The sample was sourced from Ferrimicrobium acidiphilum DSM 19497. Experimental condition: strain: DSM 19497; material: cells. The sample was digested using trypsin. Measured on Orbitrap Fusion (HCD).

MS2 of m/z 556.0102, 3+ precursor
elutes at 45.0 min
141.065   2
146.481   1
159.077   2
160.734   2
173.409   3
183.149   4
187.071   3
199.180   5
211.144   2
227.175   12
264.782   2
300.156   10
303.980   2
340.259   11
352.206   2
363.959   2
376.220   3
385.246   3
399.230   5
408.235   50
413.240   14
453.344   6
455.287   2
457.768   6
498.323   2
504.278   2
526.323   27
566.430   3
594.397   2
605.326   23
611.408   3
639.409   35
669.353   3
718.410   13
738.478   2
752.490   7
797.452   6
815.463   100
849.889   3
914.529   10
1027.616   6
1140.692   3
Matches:
- ADIIILIVPLTQQTK | high, 99%
Modified residues: none | Molecular formula: C77H136N18O22 | Theoretical neutral mass: 1665.0077 Da | Explained intensity: 92% | Bond coverage: 11 of 14 | Species: Ferrimicrobium acidiphilum
Peaks accounted for: 376.220 y(3) +QTK, 504.278 y(4) +Q, 605.326 y(5) +T, 718.410 y(6) +L, 815.463 y(7) +P, 408.235 y(7)++, 914.529 y(8) +V, 457.768 y(8)++, 1027.616 y(9) +I, 1140.692 y(10) +L, 187.071 b(2) +AD, 300.156 b(3) +I, 413.240 b(4) +I, 526.323 b(5) +I, 639.409 b(6) +L, 752.490 b(7) +I, 797.452 y(7)-H2O, 399.230 y(7)-H2O++, 159.077 a(2), 385.246 a(4), 183.149 internal PL-CO, 199.180 internal II-CO, 211.144 internal PL, 227.175 internal II, 340.259 internal III, 453.344 internal IIIL, 455.287 internal DIII, 669.353 internal PLTQQT